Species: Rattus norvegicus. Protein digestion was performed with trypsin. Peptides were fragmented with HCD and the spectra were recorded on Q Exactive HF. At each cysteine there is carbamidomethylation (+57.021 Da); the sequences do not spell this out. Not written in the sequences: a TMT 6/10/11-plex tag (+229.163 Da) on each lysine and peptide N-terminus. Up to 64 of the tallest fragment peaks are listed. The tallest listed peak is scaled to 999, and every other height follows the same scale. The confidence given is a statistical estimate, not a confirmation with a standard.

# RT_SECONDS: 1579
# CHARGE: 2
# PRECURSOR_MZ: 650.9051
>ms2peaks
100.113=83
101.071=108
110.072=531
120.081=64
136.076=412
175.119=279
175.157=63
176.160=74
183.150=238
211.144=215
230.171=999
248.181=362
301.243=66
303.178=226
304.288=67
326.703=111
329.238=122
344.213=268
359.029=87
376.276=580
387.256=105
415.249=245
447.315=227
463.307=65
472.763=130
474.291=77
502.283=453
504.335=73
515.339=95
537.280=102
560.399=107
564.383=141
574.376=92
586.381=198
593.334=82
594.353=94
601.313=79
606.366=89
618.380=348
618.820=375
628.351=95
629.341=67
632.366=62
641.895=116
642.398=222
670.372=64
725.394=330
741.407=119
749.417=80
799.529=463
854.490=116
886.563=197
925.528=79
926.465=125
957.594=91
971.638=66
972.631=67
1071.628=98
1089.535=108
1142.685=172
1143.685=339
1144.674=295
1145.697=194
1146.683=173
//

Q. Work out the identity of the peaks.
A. 376.276: y1 +K, 447.315: y2 +A, 560.399: y3 +L, 799.529: y6 +PAA, 886.563: y7 +S, 957.594: y8 +A, 344.213: b1 +N, 415.249: b2 +A, 502.283: b3 +S, 670.372: b5 +PA, 741.407: b6 +A, 854.490: b7 +L, 925.528: b8 +A, 387.256: a2, 474.291: a3, 641.895: p-H2O^2+, 642.398: p-NH3^2+, 230.171: whole tag

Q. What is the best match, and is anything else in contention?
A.
1. NASPAALAK | 0.99

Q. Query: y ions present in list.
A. y1, y2, y3, y6, y7 and y8.

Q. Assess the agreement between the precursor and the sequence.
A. The calculated m/z comes out at 650.9031, for an error of +3.1 ppm.

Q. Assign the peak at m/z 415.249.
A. m/z 415.249, ion b2, the first 2 residues (NA), charge 1+.

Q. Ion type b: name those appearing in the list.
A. b1, b2, b3, b5, b6, b7 and b8.